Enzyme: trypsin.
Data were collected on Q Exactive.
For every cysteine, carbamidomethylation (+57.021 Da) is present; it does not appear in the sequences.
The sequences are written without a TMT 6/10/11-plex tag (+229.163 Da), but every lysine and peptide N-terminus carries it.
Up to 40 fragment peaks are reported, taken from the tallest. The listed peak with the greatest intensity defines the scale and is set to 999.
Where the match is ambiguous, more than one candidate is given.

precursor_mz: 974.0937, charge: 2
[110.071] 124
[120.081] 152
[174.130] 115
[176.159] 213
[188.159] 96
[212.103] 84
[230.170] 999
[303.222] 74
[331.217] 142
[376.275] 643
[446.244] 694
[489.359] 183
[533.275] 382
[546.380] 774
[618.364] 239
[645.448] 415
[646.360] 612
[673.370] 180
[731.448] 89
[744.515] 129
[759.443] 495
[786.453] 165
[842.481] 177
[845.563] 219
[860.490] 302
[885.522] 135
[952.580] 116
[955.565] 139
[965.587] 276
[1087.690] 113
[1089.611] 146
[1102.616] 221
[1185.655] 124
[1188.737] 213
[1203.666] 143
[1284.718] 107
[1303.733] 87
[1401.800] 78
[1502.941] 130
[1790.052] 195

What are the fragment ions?
230.170 cleaved tag; 546.380 y3; 446.244 b2; 376.275 y1; 646.360 b4; 759.443 b5; 645.448 y4; 533.275 b3; 860.490 b6; 618.364 a4; 1102.616 b8; 845.563 y6; 1188.737 y9; 489.359 y2; 842.481 b6-H2O; 1203.666 b9; 331.217 b1; 955.565 b7-H2O; 744.515 y5; 1185.655 b9-H2O; 1087.690 y8; 1284.718 b10-H2O; 731.448 a5; 1401.800 b11; 303.222 a1

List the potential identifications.
TDSLITLETVVGLK
Match confidence: secure, 99%

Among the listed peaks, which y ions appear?
y1, y2, y3, y4, y5, y6, y8 and y9.